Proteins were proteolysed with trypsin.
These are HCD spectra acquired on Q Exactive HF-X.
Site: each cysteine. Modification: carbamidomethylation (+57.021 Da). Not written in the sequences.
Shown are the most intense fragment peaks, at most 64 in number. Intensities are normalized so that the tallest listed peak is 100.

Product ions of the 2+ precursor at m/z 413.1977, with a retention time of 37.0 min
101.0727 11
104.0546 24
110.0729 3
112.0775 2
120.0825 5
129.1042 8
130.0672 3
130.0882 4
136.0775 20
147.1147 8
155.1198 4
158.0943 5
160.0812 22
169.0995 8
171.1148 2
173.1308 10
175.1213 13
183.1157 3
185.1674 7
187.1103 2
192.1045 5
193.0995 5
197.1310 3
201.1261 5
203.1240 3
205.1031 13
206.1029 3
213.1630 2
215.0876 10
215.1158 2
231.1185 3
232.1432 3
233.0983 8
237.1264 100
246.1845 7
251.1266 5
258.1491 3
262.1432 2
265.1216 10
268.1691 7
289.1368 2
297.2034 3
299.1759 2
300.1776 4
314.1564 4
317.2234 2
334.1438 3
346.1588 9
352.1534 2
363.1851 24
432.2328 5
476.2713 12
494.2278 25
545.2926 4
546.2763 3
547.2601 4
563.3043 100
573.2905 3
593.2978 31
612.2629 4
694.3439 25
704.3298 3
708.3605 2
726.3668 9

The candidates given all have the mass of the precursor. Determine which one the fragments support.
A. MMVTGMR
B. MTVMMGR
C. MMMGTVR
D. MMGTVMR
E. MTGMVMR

B, i.e. MTVMMGR. The b and y ion matches total 4 for A, 7 for B, 3 for C, 3 for D and 4 for E.

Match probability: 0.99
Fragment ions: 175.1213 y_1 +R, 232.1432 y_2 +G, 363.1851 y_3 +M, 494.2278 y_4 +M, 593.2978 y_5 +V, 694.3439 y_6 +T, 233.0983 b_2 +MT, 158.0943 y_1-NH3, 215.1158 y_2-NH3, 346.1588 y_3-NH3, 215.0876 b_2-H2O, 314.1564 b_3-H2O, 205.1031 a_2, 104.0546 immonium M